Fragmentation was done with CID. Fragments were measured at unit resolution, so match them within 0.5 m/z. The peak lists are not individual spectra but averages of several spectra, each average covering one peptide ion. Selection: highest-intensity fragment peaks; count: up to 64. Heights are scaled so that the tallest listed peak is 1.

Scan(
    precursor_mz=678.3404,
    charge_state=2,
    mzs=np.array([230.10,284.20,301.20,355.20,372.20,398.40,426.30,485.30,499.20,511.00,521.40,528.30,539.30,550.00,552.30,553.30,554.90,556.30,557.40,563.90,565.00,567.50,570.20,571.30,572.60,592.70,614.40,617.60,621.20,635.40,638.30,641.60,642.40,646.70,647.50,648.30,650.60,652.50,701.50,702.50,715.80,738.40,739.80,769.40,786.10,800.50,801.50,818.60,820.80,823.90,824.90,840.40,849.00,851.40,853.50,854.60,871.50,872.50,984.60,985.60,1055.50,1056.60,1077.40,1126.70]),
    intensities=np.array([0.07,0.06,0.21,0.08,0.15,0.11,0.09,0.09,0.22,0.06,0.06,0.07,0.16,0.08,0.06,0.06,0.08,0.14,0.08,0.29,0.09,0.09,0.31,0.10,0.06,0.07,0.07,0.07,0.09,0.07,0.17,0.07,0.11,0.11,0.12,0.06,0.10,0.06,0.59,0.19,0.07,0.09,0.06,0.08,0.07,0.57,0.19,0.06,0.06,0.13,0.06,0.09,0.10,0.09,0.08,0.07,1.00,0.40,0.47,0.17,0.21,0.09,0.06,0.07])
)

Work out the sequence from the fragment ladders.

The 2+ precursor ion, m/z 678.3404, has neutral mass 1354.666 Da.

y-ion series, C-terminus onward, starting at 19.018 (water plus a proton):
y ion 398.40: +379.38 = an unresolved gap
y ion 499.20: +100.80 = T
y ion 570.20: +71.00 = A
y ion 701.50: +131.30 = M
y ion 800.50: +99.00 = V
y ion 871.50: +71.00 = A
y ion 984.60: +113.10 = L/I
y ion 1055.50: +70.90 = A
y ion 1126.70: +71.20 = A
Final y -> MH+: 228.97 = possibly D + N, or K/Q + T

b series, read from the N-terminus, beginning at a proton (1.007):
b2 230.10: +229.09 = possibly D + N, or K/Q + T
b3 301.20: +71.10 = A
b4 372.20: +71.00 = A
b5 485.30: +113.10 = L/I
b6 556.30: +71.00 = A

These steps get as far as [gap 229.09]AALAVMAT[gap 379.38], leaving the gaps open. I and L are not distinguished.

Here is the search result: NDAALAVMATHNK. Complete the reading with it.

229.09: ND, 229.070 by calculation
379.38: HNK, 379.197 by calculation
Total: 1354.666 Da calculated, 1354.666 Da from the precursor.

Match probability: 0.99
Labelled peaks: 230.10 (b2) | 284.20 (b3-NH3) | 301.20 (b3) | 355.20 (b4-NH3) | 372.20 (b4) | 398.40 (y3) | 485.30 (b5) | 499.20 (y4) | 539.30 (b6-NH3) | 552.30 (y5-H2O) | 554.90 (y11-H2O^2+) | 556.30 (b6) | 563.90 (y11^2+) | 570.20 (y5) | 571.30 (y5 isotope) | 638.30 (b7-NH3) | 701.50 (y6) | 702.50 (y6 isotope) | 769.40 (b8-NH3) | 800.50 (y7) | 801.50 (y7 isotope) | 840.40 (b9-NH3) | 853.50 (y8-H2O) | 871.50 (y8) | 872.50 (y8 isotope) | 984.60 (y9) | 985.60 (y9 isotope) | 1055.50 (y10) | 1056.60 (y10 isotope) | 1126.70 (y11)